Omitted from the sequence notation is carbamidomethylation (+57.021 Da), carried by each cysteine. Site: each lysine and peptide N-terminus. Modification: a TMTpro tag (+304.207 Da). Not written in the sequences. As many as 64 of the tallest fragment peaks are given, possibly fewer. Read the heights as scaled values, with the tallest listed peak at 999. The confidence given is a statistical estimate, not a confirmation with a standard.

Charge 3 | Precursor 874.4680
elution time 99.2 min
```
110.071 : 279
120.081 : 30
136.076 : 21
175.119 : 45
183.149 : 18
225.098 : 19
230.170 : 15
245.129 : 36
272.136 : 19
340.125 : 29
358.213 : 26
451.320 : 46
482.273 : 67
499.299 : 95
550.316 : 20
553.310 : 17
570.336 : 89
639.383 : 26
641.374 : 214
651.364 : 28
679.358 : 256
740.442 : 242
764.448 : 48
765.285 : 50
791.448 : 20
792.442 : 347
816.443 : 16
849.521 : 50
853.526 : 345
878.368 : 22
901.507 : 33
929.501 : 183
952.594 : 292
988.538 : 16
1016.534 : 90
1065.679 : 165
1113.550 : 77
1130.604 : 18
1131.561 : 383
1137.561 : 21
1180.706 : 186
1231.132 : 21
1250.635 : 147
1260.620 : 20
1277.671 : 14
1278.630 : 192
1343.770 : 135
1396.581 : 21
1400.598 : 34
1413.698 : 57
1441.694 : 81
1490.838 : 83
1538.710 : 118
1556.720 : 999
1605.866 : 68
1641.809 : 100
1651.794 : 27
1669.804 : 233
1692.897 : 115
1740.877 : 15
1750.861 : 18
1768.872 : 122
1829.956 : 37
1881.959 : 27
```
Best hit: TGSEIHSDFYDIVLVAAPLNR (prob. 99%)
Modified residues: only the fixed ones
Chemical formula: C112[13C]7H186N28[15N]2O36
Share of listed intensity explained: 93%
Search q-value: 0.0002
Organism: Rattus norvegicus
Measured neutral mass: 2620.382 Da
Peak annotations:
- 175.119: y1
- 499.299: y4
- 570.336: y5
- 641.374: y6
- 740.442: y7
- 853.526: y8
- 952.594: y9
- 1065.679: y10
- 1180.706: y11
- 1343.770: y12
- 1490.838: y13
- 1605.866: y14
- 1692.897: y15
- 1829.956: y16
- 550.316: b3
- 679.358: b4
- 792.442: b5
- 929.501: b6
- 1016.534: b7
- 1131.561: b8
- 1278.630: b9
- 1441.694: b10
- 1556.720: b11
- 1669.804: b12
- 1768.872: b13
- 1881.959: b14
- 272.136: y2-NH3
- 482.273: y4-NH3
- 553.310: y5-NH3
- 1113.550: b8-H2O
- 1260.620: b9-H2O
- 1538.710: b11-H2O
- 1651.794: b12-H2O
- 1750.861: b13-H2O
- 651.364: a4
- 764.448: a5
- 901.507: a6
- 988.538: a7
- 1250.635: a9
- 1413.698: a10
- 1641.809: a12
- 1740.877: a13
- 225.098: int. HS
- 340.125: int. HSD
- 110.071: H immonium
- 120.081: F immonium
- 136.076: Y immonium

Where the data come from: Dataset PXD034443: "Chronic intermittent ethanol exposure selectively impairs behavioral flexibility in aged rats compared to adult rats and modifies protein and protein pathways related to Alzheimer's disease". Taxon: Rattus norvegicus. Recorded for this sample: material: hippocampus; time: young adult (8 weeks old at start); tmt mix: ethanol gavage and water gavage rats; fraction: 3. Proteolysis: trypsin. The instrument was Q Exactive HF.